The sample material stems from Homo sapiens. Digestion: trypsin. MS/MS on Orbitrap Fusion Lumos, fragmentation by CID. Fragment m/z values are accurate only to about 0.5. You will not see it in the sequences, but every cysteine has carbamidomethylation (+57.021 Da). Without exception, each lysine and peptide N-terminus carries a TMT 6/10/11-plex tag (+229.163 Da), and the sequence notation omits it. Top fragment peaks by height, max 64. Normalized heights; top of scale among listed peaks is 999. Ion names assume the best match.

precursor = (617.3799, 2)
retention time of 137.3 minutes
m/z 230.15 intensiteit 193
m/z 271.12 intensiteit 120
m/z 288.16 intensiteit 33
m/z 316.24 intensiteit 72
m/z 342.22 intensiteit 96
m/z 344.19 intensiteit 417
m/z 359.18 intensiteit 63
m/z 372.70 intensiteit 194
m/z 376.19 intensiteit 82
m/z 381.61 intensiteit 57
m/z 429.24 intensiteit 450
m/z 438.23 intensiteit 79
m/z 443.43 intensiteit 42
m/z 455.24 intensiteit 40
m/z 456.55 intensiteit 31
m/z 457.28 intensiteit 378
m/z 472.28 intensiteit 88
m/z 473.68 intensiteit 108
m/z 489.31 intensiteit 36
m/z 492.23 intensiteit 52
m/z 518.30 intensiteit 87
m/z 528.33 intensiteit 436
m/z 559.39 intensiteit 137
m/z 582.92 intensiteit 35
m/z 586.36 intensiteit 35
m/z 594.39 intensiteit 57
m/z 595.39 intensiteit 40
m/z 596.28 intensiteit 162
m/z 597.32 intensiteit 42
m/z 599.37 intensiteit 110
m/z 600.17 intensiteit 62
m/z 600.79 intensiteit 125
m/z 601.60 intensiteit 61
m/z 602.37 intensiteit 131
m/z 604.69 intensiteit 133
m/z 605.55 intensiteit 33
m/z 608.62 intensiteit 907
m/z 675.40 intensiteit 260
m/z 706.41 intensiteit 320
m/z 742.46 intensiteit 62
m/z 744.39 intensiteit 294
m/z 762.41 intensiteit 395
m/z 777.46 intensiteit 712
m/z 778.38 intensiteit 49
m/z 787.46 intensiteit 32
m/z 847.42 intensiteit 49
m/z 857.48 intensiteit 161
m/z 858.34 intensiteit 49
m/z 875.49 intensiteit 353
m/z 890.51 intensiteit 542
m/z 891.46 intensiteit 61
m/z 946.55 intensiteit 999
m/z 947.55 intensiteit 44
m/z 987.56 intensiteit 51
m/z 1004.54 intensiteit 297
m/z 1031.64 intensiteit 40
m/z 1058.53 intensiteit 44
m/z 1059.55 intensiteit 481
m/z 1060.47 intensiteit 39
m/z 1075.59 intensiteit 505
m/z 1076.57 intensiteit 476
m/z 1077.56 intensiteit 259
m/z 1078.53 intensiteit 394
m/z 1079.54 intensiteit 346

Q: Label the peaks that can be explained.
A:
y2 +LR	288.16
y3 +A	359.18
y4 +L	472.28
y5 +S	559.39
y6 +F	706.41
y7 +A	777.46
y8 +L	890.51
b1 +N	344.19
b2 +L	457.28
b3 +A	528.33
b4 +F	675.40
b5 +S	762.41
b6 +L	875.49
b7 +A	946.55
b8 +L	1059.55
y3-NH3	342.22
y4-NH3	455.24
b5-H2O	744.39
b6-H2O	857.48
a1	316.24
a2	429.24
a8	1031.64
y2-NH3 or y5-H2O 2+	271.12
precursor-H2O 2+	608.62
y7 iso1	778.38
b6-H2O iso1	858.34
y8 iso1	891.46
b7 iso1	947.55
b8 iso1	1060.47

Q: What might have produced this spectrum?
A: NLAFSLALR [99%]

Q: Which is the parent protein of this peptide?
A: Integrator complex subunit 1 (INTS1, Q8N201), residues 2101 to 2109.

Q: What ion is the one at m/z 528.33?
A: The ion at m/z 528.33 is b3, corresponding to the first 3 residues (NLA), charge 1+.

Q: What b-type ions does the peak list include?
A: b1, b2, b3, b4, b5, b6, b7 and b8.

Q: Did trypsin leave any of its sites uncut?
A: Zero.